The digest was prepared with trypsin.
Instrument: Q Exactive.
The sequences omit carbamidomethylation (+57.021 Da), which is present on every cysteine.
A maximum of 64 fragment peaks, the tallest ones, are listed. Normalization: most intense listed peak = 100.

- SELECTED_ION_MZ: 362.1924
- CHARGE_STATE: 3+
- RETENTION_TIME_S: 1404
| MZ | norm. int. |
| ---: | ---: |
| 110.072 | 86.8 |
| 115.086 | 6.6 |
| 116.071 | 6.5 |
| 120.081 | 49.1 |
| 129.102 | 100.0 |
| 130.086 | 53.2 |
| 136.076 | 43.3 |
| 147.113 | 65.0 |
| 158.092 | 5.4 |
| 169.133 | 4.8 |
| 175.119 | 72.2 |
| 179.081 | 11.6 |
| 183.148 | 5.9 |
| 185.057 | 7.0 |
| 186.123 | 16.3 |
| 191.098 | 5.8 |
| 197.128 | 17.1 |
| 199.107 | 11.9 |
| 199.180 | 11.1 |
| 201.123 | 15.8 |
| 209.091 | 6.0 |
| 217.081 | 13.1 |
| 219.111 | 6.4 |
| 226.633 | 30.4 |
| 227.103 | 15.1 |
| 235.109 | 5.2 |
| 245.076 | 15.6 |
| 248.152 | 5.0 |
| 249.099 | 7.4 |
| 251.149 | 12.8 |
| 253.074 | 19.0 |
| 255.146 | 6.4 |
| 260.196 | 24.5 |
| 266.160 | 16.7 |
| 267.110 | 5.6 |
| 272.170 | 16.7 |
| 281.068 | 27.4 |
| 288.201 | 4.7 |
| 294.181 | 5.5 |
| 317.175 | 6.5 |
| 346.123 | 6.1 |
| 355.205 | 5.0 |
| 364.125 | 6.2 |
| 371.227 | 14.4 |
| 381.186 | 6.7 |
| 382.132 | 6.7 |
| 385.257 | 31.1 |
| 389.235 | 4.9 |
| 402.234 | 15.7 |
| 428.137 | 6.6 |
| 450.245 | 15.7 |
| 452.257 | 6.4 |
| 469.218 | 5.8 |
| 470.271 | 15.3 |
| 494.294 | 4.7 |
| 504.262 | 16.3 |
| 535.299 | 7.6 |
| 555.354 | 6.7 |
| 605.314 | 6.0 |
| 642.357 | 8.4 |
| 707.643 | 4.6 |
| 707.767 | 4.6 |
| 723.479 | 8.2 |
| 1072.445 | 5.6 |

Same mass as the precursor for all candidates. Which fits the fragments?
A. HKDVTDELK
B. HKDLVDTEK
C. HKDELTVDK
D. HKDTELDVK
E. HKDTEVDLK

Answer: A
Matched b and y fragment ions: 8 for A, 4 for B, 4 for C, 4 for D and 5 for E.

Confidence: 0.99
Peak annotations:
110.072  immonium H
129.102  y1-18
130.086  y1-17
147.113  y1
191.098  b3^2+
248.152  b2-18
260.196  y2
266.160  b2
346.123  internal TDE
371.227  y3-18
381.186  b3
389.235  y3
504.262  y4
605.314  y5